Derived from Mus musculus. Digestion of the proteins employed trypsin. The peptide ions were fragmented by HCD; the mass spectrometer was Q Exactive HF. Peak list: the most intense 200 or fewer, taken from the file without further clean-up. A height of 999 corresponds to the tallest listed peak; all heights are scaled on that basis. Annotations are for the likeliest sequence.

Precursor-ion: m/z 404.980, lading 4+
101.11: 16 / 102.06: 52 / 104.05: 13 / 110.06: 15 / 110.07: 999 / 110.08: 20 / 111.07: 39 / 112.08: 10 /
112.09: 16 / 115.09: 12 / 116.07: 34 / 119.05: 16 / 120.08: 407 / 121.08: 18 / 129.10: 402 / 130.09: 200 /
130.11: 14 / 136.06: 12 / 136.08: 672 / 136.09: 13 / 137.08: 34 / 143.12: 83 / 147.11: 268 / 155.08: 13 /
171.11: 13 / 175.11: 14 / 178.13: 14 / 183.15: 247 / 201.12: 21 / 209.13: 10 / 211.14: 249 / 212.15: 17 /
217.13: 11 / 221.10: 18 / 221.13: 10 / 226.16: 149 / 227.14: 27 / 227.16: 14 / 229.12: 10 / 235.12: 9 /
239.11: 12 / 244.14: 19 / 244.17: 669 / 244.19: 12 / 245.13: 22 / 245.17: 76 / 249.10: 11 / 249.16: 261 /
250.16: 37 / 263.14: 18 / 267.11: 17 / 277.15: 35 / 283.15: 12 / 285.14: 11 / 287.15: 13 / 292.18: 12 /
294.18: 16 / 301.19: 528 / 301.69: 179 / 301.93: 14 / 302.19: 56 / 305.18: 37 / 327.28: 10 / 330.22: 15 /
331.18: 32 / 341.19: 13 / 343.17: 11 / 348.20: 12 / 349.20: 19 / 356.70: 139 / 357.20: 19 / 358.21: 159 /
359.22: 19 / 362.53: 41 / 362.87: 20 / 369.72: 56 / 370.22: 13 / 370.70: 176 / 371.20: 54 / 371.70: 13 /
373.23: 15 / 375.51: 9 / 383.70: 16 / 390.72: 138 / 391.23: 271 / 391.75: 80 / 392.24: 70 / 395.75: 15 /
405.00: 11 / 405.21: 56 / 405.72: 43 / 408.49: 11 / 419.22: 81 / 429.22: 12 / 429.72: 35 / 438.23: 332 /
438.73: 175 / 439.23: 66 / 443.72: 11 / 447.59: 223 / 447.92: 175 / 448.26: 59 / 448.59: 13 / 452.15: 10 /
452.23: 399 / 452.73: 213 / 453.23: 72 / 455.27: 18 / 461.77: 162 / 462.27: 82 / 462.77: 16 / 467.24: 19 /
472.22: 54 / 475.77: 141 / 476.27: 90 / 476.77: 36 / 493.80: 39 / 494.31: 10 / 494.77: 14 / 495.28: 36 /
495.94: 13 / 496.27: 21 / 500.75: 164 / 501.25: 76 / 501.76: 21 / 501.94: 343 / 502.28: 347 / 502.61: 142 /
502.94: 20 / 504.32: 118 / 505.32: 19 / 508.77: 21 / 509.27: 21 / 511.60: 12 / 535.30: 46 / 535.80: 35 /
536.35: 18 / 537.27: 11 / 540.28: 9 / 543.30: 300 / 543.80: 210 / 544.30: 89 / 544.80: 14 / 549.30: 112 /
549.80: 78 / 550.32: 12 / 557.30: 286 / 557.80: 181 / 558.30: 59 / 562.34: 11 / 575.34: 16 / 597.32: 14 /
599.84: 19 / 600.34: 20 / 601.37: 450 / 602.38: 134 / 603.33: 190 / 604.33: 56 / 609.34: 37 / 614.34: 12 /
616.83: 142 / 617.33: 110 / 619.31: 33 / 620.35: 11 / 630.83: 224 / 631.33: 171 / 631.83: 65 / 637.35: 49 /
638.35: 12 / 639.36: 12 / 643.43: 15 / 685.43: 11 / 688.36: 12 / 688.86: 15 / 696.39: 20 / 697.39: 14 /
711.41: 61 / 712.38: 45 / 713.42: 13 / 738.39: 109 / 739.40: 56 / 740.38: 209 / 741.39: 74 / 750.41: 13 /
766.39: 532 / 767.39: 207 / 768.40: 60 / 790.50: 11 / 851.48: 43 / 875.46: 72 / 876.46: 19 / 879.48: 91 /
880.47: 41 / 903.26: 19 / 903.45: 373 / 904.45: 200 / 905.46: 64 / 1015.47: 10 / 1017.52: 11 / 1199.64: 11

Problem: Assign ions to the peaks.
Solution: [(147.11, "y1 +K"), (244.17, "y2 +P"), (391.23, "y3 +F"), (504.32, "y4 +L"), (601.37, "y5 +P"), (301.19, "y5²⁺"), (369.72, "y6²⁺ +H"), (447.59, "y11³⁺"), (501.94, "y12³⁺ +Y"), (277.15, "b2 +LY"), (637.35, "b5 +FRG"), (879.48, "b7 +LE"), (508.77, "b8²⁺ +H"), (557.30, "b9²⁺ +P"), (129.10, "y1-H2O"), (130.09, "y1-NH3"), (226.16, "y2-H2O"), (227.14, "y2-NH3"), (249.16, "a2"), (851.48, "a7"), (143.12, "internal-GL-CO"), (171.11, "internal-GL"), (183.15, "internal-PL-CO"), (211.14, "internal-PL"), (217.13, "internal-FP-CO"), (239.11, "internal-EH-CO"), (245.13, "internal-FP"), (249.10, "internal-EH-H2O"), (267.11, "internal-EH"), (358.21, "internal-PLF"), (455.27, "internal-PLFP"), (467.24, "internal-YFR"), (101.11, "K immonium"), (102.06, "E immonium"), (110.07, "H immonium"), (112.09, "R-NH3 immonium"), (120.08, "F immonium"), (136.08, "Y immonium"), (111.07, "H immonium isotope"), (112.08, "H immonium 2nd isotope"), (121.08, "F immonium isotope"), (130.11, "y1-H2O isotope"), (137.08, "Y immonium isotope"), (212.15, "internal-PL isotope"), (227.16, "y2-H2O isotope"), (245.17, "y2 isotope"), (250.16, "a2 isotope"), (301.69, "y5²⁺ isotope"), (302.19, "y5²⁺ 2nd isotope"), (359.22, "internal-PLF isotope"), (370.22, "y6²⁺ isotope"), (392.24, "y3 isotope"), (447.92, "y11³⁺ isotope"), (448.26, "y11³⁺ 2nd isotope"), (448.59, "y11³⁺ 3rd isotope"), (502.28, "y12³⁺ isotope"), (502.61, "y12³⁺ 2nd isotope"), (502.94, "y12³⁺ 3rd isotope"), (505.32, "y4 isotope"), (509.27, "b8²⁺ isotope"), (557.80, "b9²⁺ isotope"), (558.30, "b9²⁺ 2nd isotope"), (602.38, "y5 isotope"), (638.35, "b5 isotope"), (880.47, "b7 isotope")]

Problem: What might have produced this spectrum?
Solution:
1. LYFRGLEHPLFPK [98%]

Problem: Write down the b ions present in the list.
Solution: b2, b5, b7, b8 and b9.